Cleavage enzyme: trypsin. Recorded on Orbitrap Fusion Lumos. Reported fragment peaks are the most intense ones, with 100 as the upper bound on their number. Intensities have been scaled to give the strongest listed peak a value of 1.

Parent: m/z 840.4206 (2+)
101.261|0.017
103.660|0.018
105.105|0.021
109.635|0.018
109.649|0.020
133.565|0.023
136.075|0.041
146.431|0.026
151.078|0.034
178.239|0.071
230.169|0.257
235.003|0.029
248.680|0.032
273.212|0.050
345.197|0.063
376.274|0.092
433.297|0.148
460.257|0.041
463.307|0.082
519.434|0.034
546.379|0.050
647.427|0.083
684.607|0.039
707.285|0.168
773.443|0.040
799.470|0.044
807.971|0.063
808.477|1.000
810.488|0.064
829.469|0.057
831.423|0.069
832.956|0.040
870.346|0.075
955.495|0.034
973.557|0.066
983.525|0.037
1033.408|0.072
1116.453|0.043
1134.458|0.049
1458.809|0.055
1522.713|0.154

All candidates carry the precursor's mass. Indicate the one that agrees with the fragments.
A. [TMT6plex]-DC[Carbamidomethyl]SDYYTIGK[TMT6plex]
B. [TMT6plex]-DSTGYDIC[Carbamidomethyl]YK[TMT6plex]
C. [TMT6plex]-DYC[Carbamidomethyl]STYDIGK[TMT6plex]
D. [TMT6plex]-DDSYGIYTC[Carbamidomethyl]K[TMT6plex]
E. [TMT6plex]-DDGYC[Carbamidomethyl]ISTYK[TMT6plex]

Final answer: A, [TMT6plex]-DC[Carbamidomethyl]SDYYTIGK[TMT6plex].

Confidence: 99%
Ions assigned:
- Y immonium, 136.08
- whole tag, 230.17
- b1, 345.20
- y1, 376.27
- y2, 433.30
- y3, 546.38
- y4, 647.43
- b4, 707.29
- y5, 810.49
- b5, 870.35
- y6, 973.56
- b6, 1033.41
- b7-H2O, 1116.45
- b7, 1134.46